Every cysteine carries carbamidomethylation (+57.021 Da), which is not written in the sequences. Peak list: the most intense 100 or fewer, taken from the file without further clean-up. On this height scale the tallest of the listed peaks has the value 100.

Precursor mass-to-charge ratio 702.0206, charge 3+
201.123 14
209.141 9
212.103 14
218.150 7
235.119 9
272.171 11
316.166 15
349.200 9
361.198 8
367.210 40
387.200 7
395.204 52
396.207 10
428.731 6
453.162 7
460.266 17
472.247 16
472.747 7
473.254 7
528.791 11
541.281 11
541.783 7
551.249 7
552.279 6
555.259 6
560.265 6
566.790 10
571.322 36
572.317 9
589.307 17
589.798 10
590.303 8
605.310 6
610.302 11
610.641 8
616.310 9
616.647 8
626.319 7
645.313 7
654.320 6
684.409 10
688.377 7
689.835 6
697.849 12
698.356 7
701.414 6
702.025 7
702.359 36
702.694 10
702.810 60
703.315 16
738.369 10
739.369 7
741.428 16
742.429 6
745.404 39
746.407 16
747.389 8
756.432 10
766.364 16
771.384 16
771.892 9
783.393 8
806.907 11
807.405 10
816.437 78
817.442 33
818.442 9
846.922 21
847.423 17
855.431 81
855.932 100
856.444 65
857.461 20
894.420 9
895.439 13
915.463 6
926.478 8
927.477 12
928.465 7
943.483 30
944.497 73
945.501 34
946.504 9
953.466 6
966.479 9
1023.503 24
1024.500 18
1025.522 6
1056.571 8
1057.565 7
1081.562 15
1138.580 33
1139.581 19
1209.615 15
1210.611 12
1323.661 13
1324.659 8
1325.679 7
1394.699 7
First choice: ASVHPAFANAGHQAGVEVWR
Est. probability: 99%
Mods: none
Precursor mass error: +0.1 ppm
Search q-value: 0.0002
Protein: Gelsolin-like (LOC116413049, A0ABM3M9H5)
Organism: Galleria mellonella
Order not shown by the fragments: A1-V3, W19-R20
Fragment matches: 361.20 [y2], 460.27 [y3], 589.31 [y4], 688.38 [y5], 745.40 [y6], 816.44 [y7], 944.50 [y8], 1081.56 [y9], 541.28 [y9^2], 1138.58 [y10], 1209.62 [y11], 605.31 [y11^2], 1323.66 [y12], 1394.70 [y13], 697.85 [y13^2], 771.38 [y14^2], 806.91 [y15^2], 855.43 [y16^2], 616.31 [y17^3], 395.20 [b4], 895.44 [b9], 966.48 [b10], 1023.50 [b11], 926.48 [y8-H2O], 927.48 [y8-NH3], 846.92 [y16-NH3^2], 367.21 [a4], 702.03 [p^3], 235.12 [int(HP)], 316.17 [int(PAF)], 387.20 [int(PAFA)], 396.21 [b4+i], 541.78 [y9^2+i], 616.65 [y17^3+i], 698.36 [y13^2+i], 746.41 [y6+i], 771.89 [y14^2+i], 807.41 [y15^2+i], 817.44 [y7+i], 818.44 [y7+2i], 847.42 [y16-NH3^2+i], 855.93 [y16^2+i], 945.50 [y8+i], 946.50 [y8+2i], 1024.50 [b11+i], 1139.58 [y10+i], 1210.61 [y11+i], 1324.66 [y12+i]

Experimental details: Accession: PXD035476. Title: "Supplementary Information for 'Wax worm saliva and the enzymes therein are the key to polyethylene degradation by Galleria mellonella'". The sample analysed here came from Galleria mellonella. Proteins were subjected to digestion with trypsin. Instrument used: Q Exactive HF.